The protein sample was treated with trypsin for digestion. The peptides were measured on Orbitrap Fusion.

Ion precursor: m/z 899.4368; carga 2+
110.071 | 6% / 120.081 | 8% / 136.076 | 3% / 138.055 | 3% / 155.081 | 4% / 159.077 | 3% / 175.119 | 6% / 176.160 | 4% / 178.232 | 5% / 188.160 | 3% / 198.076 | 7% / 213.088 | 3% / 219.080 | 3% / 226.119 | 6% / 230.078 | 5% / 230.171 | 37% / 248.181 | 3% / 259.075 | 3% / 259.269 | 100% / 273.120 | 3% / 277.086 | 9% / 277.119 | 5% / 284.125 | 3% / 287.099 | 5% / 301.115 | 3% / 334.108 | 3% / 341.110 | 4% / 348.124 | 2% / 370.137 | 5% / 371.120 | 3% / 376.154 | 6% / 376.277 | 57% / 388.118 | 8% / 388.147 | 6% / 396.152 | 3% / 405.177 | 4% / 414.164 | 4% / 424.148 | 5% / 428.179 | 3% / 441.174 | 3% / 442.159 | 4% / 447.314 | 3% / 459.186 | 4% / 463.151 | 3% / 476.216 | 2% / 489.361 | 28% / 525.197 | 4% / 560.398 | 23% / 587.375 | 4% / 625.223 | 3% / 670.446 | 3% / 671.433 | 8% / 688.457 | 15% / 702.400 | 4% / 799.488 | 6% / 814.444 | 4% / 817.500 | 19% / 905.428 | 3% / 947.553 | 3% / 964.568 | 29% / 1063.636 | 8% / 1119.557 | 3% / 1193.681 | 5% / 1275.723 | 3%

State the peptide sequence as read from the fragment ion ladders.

Given a precursor m/z of 899.4368 and a charge of 2+, the neutral mass equals 1796.859 Da.

y ions: C-terminus first, starting mass water plus a proton (19.018):
y1 376.277: +357.259 = K(+229.16)
y2 489.361: +113.084 = L/I
y3 560.398: +71.037 = A
y4 688.457: +128.059 = Q
y5 817.500: +129.043 = E
y6 964.568: +147.068 = F
y7 1063.636: +99.068 = V
Delta (MH+ - last y): 734.23 = a gap, left open

b fragments, read from the N-terminus, starting with one proton (1.007):
b2 159.077: +158.070 = a gap that could be A + S, or G + T
b3 273.120: +114.043 = N
b4 388.147: +115.027 = D
b5 459.186: +71.039 = A

Across the two ladders, b 459.186 to the complement of y 1063.636: 276.05 = a gap, left open

Putting the steps together: <gap 158.070>NDA<gap 276.05>VFEQALK(+229.16). This is not a full sequence. Any L could be I.

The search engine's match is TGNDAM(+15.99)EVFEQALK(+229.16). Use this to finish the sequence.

- TG: calculated 158.069, observed 158.070
- M(+15.99)E: calculated 276.078, observed 276.05
Its calculated mass is 1796.882 Da, and the precursor gives 1796.859.

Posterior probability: 0.90
Fragment ions: 376.277 y1 | 489.361 y2 | 560.398 y3 | 688.457 y4 | 817.500 y5 | 964.568 y6 | 1063.636 y7 | 159.077 b2 | 273.120 b3 | 388.147 b4 | 459.186 b5 | 670.446 y4-H2O | 671.433 y4-NH3 | 799.488 y5-H2O | 1275.723 y9-CH4SO | 370.137 b4-H2O | 371.120 b4-NH3 | 441.174 b5-H2O | 442.159 b5-NH3 | 219.080 AM(+15.99) internal | 230.078 ND internal | 259.075 M(+15.99)E-H2O internal | 277.086 M(+15.99)E internal | 277.119 FE internal | 287.099 GND internal | 301.115 NDA internal | 334.108 DAM(+15.99) internal | 348.124 AM(+15.99)E internal | 376.154 M(+15.99)EV internal | 405.177 FEQ internal | 463.151 DAM(+15.99)E internal | 476.216 FEQA internal | 120.081 imm. F | 230.171 tag ion